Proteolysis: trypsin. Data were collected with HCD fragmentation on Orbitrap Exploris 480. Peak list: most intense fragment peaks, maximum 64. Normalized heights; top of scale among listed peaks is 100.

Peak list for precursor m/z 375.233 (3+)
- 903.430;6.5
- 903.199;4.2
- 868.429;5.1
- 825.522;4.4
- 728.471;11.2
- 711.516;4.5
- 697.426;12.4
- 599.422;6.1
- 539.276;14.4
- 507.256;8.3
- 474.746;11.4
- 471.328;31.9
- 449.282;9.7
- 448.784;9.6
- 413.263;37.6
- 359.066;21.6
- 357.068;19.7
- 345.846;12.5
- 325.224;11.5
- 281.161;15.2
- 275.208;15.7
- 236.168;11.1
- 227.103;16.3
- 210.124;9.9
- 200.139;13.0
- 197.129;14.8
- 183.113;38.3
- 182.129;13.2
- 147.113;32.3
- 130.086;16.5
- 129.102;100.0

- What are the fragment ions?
  147.113	y1
275.208	y2
471.328	y4
236.168	y4++
599.422	y5
728.471	y6
825.522	y7
413.263	y7++
448.784	y8++
129.102	y1-H2O
130.086	y1-NH3
210.124	b2-H2O
281.161	b3-H2O
507.256	b5-H2O
200.139	a2
197.129	int. PV
227.103	int. PE
325.224	int. KPV
449.282	y8++ isotope

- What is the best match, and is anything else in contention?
  * QVAPEKPVKK - confident